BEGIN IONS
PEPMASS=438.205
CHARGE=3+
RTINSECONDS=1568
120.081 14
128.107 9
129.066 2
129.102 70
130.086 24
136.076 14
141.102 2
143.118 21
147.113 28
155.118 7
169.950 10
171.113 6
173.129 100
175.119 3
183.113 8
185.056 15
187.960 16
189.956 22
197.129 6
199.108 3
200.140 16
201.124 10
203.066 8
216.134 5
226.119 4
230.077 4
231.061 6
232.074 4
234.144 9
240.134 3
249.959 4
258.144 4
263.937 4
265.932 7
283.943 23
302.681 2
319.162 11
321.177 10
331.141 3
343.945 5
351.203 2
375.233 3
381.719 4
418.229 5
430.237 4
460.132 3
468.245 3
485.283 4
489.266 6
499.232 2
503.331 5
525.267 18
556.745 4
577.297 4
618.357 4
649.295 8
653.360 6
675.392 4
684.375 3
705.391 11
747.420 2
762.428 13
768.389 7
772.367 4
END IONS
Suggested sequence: SLDDNDKGFSSK
Confidence in the match: confident
Monoisotopic mass: 1311.5943 Da; Bonds covered: 9 of 11; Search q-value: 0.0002; Measured neutral mass: 1311.593 Da; Stretches of unproven order: S1-L2, D4-N5
Matched peaks: 120.081 [Imm-F]; 129.102 [y1-H2O]; 130.086 [y1-NH3]; 147.113 [y1]; 173.129 [a2]; 183.113 [b2-H2O]; 201.124 [b2]; 216.134 [y2-H2O]; 234.144 [y2]; 321.177 [y3]; 460.132 [int DDND]; 468.245 [y4]; 499.232 [y9^2+]; 525.267 [y5]; 556.745 [y10^2+]; 653.360 [y6]; 768.389 [y7]

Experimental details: Cleaved with trypsin. The measurements were made on Q Exactive.